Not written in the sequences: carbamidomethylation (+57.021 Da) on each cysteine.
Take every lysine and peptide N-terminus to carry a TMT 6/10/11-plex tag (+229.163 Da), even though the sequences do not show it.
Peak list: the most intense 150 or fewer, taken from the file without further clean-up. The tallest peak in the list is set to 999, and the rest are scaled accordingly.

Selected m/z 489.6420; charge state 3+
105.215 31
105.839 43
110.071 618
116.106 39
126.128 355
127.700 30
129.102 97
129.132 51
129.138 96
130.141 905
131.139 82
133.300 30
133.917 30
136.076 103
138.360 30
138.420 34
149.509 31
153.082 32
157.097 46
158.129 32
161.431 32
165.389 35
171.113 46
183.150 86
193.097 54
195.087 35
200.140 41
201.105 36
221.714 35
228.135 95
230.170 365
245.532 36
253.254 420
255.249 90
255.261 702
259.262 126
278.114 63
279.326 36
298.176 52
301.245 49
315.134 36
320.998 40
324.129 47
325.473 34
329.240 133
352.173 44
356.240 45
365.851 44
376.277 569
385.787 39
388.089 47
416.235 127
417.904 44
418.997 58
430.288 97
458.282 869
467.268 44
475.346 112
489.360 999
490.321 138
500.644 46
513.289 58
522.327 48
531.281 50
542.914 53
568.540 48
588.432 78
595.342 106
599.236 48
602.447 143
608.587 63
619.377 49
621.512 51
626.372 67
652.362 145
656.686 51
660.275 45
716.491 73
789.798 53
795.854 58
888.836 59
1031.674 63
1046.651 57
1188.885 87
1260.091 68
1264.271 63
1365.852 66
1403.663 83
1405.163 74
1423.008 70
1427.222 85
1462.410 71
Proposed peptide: VEHGVNLIK (confident)
Modifications: only the fixed ones
Elemental formula: C61[13C]8H117N15[15N]2O17
Precursor mass error: +1.3 ppm
Intensity explained: 44%
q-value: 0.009
Order taken from the database: none
Annotated peaks: 130.14 is reporter, 458.28 is b_2, 110.07 is imm(H), 376.28 is y_1, 230.17 is tag ion, 126.13 is reporter, 652.36 is b_4, 602.45 is y_3, 329.24 is b_1, 595.34 is b_3, 430.29 is a_2, 129.14 is reporter, 131.14 is reporter, 716.49 is y_4, 298.18 is b_3^2, 129.13 is reporter, 301.25 is a_1, 324.13 is int EHG

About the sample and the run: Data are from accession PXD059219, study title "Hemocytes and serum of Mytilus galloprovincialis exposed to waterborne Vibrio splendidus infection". Origin (species): Mytilus galloprovincialis. Enzyme: trypsin. Run on LTQ Orbitrap Elite.